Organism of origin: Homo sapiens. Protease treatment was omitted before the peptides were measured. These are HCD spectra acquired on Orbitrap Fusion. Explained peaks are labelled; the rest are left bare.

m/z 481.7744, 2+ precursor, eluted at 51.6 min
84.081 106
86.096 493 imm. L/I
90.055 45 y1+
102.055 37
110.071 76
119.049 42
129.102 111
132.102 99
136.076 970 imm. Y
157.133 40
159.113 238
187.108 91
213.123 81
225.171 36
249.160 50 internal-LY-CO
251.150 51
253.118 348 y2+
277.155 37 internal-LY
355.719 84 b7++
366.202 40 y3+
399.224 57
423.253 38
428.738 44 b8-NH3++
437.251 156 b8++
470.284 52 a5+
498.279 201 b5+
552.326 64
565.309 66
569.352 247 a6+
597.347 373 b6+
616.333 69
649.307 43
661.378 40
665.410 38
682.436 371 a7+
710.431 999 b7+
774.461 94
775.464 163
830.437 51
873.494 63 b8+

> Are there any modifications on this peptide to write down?
No reportable modification.

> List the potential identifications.
RLGNGVLYA (confidence 0.98)

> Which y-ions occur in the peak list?
y1, y2 and y3.

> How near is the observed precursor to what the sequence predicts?
Theory gives m/z 481.7745; the error is then -0.3 ppm.

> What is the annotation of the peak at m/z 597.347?
The peak at m/z 597.347 comes from b6+, that is, the first 6 residues (RLGNGV), charge 1+.

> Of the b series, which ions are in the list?
b5, b6, b7 and b8.